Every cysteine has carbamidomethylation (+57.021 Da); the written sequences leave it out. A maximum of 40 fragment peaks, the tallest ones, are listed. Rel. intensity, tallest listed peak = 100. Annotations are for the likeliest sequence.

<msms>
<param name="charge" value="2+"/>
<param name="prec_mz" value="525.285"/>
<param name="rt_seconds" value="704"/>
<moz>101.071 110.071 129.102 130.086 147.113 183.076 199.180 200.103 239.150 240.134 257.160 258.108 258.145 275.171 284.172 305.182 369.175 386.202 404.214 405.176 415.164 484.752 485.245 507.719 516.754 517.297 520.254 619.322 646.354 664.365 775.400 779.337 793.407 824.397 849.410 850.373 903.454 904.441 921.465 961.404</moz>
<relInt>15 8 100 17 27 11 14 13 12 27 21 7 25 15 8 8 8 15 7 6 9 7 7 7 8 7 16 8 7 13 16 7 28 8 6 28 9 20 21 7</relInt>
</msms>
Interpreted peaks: {"147.113": "y_1 +K", "275.171": "y_2 +Q", "404.214": "y_3 +E", "517.297": "y_4 +L", "664.365": "y_5 +F", "793.407": "y_6 +E", "921.465": "y_7 +Q", "257.160": "b_2 +KQ", "386.202": "b_3 +E", "646.354": "b_5 +FL", "775.400": "b_6 +E", "903.454": "b_7 +Q", "129.102": "y_1-H2O", "130.086": "y_1-NH3", "258.145": "y_2-NH3", "904.441": "y_7-NH3", "239.150": "b_2-H2O", "240.134": "b_2-NH3", "369.175": "b_3-NH3", "258.108": "int. QE", "405.176": "int. QEF", "101.071": "immonium Q"}
Match: KQEFLEQK
How sure: very high
Chemical formula: C47H76N12O15
Calculated monoisotopic mass: 1048.5553 Da
Intensity explained: 70%
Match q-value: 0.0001
Protein: Charged multivesicular body protein 4a (CHMP4A, Q9BY43)
Order taken from the database: none

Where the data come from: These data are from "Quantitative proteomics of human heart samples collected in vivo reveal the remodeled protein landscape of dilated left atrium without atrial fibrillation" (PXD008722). Biological source: Homo sapiens. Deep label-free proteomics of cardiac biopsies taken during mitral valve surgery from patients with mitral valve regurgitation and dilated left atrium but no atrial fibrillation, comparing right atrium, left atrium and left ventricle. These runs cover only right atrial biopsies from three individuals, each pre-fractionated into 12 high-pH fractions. Proteins were digested with trypsin. The measurements used Q Exactive as the mass spectrometer and HCD for fragmentation.